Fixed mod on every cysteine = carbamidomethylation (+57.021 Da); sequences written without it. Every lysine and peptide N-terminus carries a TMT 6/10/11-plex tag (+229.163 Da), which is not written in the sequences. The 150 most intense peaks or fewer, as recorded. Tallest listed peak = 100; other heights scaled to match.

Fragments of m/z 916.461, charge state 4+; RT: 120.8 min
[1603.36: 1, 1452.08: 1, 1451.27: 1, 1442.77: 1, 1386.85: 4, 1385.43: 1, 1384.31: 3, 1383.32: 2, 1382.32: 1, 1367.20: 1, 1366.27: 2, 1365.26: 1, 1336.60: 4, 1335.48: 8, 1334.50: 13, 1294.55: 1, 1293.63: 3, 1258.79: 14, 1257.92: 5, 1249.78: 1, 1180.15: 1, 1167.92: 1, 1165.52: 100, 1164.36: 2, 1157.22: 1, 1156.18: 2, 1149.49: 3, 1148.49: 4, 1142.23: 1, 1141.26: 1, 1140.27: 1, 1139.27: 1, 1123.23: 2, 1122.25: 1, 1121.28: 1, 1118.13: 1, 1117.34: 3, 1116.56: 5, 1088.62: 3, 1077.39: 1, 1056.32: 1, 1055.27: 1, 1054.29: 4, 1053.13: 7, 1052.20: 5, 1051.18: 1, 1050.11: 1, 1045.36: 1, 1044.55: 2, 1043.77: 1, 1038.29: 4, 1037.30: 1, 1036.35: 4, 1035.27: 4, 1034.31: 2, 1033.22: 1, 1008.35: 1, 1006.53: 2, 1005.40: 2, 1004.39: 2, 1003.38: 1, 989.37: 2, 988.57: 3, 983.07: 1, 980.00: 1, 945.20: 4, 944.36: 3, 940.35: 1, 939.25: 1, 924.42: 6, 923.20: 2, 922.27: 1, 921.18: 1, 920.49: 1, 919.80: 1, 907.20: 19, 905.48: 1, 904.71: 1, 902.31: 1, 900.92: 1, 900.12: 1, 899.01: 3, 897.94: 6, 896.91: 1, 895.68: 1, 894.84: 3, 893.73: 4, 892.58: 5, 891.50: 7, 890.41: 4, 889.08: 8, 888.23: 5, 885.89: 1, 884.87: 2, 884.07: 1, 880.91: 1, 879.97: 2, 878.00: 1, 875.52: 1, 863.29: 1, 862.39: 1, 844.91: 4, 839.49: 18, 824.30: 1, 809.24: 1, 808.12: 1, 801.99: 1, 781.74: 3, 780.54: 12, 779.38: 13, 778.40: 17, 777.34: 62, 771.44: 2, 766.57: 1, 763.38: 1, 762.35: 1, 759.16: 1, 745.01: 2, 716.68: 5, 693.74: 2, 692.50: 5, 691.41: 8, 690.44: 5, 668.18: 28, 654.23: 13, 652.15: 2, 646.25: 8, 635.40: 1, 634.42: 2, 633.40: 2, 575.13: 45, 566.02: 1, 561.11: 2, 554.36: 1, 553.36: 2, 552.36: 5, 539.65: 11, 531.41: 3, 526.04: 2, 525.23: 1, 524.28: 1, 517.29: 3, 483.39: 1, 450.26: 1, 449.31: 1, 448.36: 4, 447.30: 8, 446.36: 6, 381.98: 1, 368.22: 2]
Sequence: GQHPLEWAWPGAQEAPATGDKDSEDTGVVR
Est. probability: 99%
Other possibilities: nothing close
PTMs: only the fixed ones; Molecular formula: C155[13C]8H246N42[15N]2O52; Calculated monoisotopic mass: 3661.8167 Da; Cleavages seen: 10 of 29; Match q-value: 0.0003; Source protein: Vascular endothelial growth factor receptor 3 (FLT4, P35916); Species: Homo sapiens
Marked peaks: 446.36 b6 2+; 531.41 y5; 539.65 b7 2+; 552.36 b3; 553.36 b3 isotope; 575.13 b8 2+; 646.25 y6; 668.18 b9 2+ or y10 2+; 777.34 y21 3+; 891.50 b6; 944.36 b15 2+; 988.57 y17 2+; 1116.56 y20 2+; 1148.49 b8; 1149.49 b8 isotope; 1165.52 y21 2+ or b20 2+; 1257.92 y22 2+; 1293.63 y23 2+; 1334.50 y10 or b9; 1386.85 y24 2+

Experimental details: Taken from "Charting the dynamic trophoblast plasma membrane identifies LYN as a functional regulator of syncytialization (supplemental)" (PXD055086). The sample under study is from Homo sapiens. Conditions of this sample: extract: streptavidin enrichment of proximity-biotinylated plasma membrane proteins. The digestion used trypsin. Fragment spectra were generated by CID and measured on Orbitrap Fusion Lumos. Fragment m/z values are accurate only to about 0.5.